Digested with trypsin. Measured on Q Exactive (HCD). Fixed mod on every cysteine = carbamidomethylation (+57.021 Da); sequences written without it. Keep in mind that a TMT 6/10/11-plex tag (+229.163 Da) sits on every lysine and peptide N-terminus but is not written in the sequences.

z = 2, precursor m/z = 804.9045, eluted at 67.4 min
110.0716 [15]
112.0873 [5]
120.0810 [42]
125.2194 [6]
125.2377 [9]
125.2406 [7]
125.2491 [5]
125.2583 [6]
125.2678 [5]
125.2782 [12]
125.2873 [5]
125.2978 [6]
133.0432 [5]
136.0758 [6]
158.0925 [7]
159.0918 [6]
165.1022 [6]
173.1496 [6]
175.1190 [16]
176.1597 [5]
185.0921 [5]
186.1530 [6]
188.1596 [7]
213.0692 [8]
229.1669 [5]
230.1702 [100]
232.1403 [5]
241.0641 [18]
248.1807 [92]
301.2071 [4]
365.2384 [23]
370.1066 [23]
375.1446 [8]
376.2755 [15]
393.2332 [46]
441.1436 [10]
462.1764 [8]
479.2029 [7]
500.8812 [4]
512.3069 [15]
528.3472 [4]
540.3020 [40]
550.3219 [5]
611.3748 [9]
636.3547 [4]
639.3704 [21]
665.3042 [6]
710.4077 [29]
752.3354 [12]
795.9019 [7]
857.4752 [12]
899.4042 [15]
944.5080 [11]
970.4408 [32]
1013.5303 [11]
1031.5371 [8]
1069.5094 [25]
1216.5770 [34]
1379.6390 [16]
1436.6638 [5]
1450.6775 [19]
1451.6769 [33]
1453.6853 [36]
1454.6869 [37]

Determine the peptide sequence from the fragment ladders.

The precursor at m/z 804.9045, charge 2+, has a neutral mass of 1607.794 Da.

We read the y series from the C-terminus, starting from water plus a proton (19.018):
y1 175.1190: +156.1012 = R
y2 232.1403: +57.0213 = G
y4 479.2029: +247.0626 = possibly C(+57.02) + S
y6 665.3042: +186.1013 = possibly S + V
y7 752.3354: +87.0312 = S
y8 899.4042: +147.0688 = F
y9 970.4408: +71.0366 = A
y10 1069.5094: +99.0686 = V
y11 1216.5770: +147.0676 = F
Delta mass, final y ion to intact peptide (MH+): 392.22 = Y with the terminal +229.16

Reading the b ions from the N-terminus, with a proton (1.007) as the start:
b1 393.2332: +392.2259 = Y with the terminal +229.16
b2 540.3020: +147.0688 = F
b3 639.3704: +99.0684 = V
b4 710.4077: +71.0373 = A
b5 857.4752: +147.0675 = F
b6 944.5080: +87.0328 = S
b7 1031.5371: +87.0291 = S

Joining the ladders at b 1031.5371 and y 479.2029: 99.07 = V

These steps get as far as YFVAFSSV(247.0626 Da)GR, leaving the gaps open.

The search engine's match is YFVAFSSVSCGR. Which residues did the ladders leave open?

247.0626: SC(cam), 247.063 by calculation
Whole peptide: calculated 1607.797 Da, measured 1607.794.

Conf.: 99%
Labelled peaks: 175.12 y1+, 232.14 y2+, 479.20 y4+, 665.30 y6+, 752.34 y7+, 899.40 y8+, 970.44 y9+, 1069.51 y10+, 1216.58 y11+, 393.23 b1+, 540.30 b2+, 639.37 b3+, 710.41 b4+, 857.48 b5+, 944.51 b6+, 1031.54 b7+, 158.09 y1-NH3+, 375.14 y3-NH3+, 462.18 y4-NH3+, 1013.53 b7-H2O+, 365.24 a1+, 512.31 a2+, 611.37 a3+, 795.90 parent-H2O++, 112.09 imm(R-NH3), 120.08 imm(F), 133.04 imm(C(cam)), 136.08 imm(Y), 230.17 tag ion